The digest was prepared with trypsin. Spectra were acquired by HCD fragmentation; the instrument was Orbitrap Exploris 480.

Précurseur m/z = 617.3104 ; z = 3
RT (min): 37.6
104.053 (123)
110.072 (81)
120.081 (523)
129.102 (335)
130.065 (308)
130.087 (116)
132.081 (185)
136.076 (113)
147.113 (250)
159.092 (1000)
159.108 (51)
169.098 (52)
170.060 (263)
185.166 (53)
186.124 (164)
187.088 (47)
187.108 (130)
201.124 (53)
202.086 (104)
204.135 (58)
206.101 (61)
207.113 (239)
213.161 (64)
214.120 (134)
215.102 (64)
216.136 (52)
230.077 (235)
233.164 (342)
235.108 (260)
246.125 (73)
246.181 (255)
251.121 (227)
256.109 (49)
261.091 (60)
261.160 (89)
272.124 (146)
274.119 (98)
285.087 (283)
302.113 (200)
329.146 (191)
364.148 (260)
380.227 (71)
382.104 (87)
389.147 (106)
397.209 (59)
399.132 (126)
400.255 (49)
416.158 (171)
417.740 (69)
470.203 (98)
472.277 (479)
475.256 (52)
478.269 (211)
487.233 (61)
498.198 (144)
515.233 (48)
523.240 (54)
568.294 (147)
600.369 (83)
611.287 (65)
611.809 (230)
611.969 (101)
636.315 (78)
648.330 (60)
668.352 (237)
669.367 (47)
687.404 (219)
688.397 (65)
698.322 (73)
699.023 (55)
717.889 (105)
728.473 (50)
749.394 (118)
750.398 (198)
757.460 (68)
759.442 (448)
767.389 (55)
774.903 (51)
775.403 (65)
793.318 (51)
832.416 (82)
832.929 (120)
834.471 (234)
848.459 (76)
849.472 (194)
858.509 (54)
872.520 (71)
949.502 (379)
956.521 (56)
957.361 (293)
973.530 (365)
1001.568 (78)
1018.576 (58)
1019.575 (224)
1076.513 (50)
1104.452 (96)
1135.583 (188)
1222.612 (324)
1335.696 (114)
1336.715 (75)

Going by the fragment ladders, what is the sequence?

The precursor has m/z 617.3104 and charge 3+, which gives a neutral mass of 1848.909 Da.

From the C-terminus, the y series, with water plus one proton (19.018) as its origin:
y1 147.113: +128.095 = K
y2 246.181: +99.068 = V
y4 472.277: +226.096 = a gap that could be E + P
y5 600.369: +128.092 = K
y6 687.404: +87.035 = S
y7 834.471: +147.067 = F
y8 949.502: +115.031 = D
y9 1135.583: +186.081 = W
y10 1222.612: +87.029 = S
y11 1335.696: +113.084 = L/I
From the end of the y ladder to the whole peptide (MH+): 514.22 = a stretch of undetermined residues

b-ion ladder, read starting at the N-terminus, from a single proton (1.007):
b2 302.113: +301.106 = a gap that could be D + W
b3 416.158: +114.045 = N

Between the cleavages of b 416.158 and y 1335.696, by the precursor mass: 99.07 = V

That gives (301.106 Da)NVLSWDFSK(226.096 Da)VK; these steps do not settle the rest. Each L may be isoleucine.

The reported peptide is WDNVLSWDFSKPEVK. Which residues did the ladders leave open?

WD accounts for the 301.106 gap (calc. 301.106).
PE accounts for the 226.096 gap (calc. 226.095).
Calculated mass 1848.905 Da; observed 1848.909 Da.

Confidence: firm, 99%
Peak labels: 147.113 is y1 | 246.181 is y2 | 472.277 is y4 | 600.369 is y5 | 687.404 is y6 | 834.471 is y7 | 417.740 is y7 2+ | 949.502 is y8 | 475.256 is y8 2+ | 1135.583 is y9 | 568.294 is y9 2+ | 1222.612 is y10 | 611.809 is y10 2+ | 1335.696 is y11 | 668.352 is y11 2+ | 717.889 is y12 2+ | 774.903 is y13 2+ | 832.416 is y14 2+ | 302.113 is b2 | 416.158 is b3 | 129.102 is y1-H2O | 130.087 is y1-NH3 | 399.132 is b3-NH3 | 498.198 is b4-NH3 | 611.287 is b5-NH3 | 698.322 is b6-NH3 | 274.119 is a2 | 185.166 is int(VL-CO) | 186.124 is int(NV-CO) | 201.124 is int(LS) | 207.113 is int(FS-CO) | 213.161 is int(VL) | 214.120 is int(NV) | 216.136 is int(SK) | 230.077 is int(DN) | 235.108 is int(FS) | 329.146 is int(DNV) | 389.147 is int(SWD) | 120.081 is F immonium | 159.092 is W immonium | 775.403 is y13 2+ 13C
Probably co-isolated: DVGLVLNFEAR, charge 2, m/z 616.84; its peaks: 215.102 is b2 | 272.124 is b3 | 636.315 is y5 | 749.394 is y6 | 848.459 is y7 | 1018.576 is y9